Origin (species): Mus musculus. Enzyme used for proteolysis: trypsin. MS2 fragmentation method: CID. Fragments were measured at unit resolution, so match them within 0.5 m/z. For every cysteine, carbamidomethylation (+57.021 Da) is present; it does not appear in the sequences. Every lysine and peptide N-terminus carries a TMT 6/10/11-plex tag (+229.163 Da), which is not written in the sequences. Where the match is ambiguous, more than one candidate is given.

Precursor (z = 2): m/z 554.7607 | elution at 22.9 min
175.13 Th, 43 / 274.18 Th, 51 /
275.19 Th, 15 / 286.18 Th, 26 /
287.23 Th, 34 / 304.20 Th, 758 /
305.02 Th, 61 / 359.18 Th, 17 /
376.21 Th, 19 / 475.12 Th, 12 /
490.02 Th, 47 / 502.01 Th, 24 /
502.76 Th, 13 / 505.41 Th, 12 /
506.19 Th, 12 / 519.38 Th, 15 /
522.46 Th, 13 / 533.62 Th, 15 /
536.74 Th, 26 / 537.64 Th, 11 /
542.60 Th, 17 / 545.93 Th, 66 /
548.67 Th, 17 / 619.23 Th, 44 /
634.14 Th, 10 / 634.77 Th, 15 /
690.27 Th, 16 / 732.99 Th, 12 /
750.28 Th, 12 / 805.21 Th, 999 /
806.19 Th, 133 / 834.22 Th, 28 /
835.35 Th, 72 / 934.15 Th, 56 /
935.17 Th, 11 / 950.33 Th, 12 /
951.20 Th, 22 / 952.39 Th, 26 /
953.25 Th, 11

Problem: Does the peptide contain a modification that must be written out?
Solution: No reportable modification.

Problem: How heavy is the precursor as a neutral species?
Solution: Taking the proton mass 1.00728 off the m/z and then multiplying by 2 gives 1107.507 Da.

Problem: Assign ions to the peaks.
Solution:
175.13 → y1+
286.18 → y2-H2O+
287.23 → y2-NH3+
304.20 → y2+
545.93 → p-H2O++
805.21 → b5+
806.19 → b5+ iso1
934.15 → b6+
935.17 → b6+ iso1

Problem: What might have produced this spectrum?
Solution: EMEADER (0.99)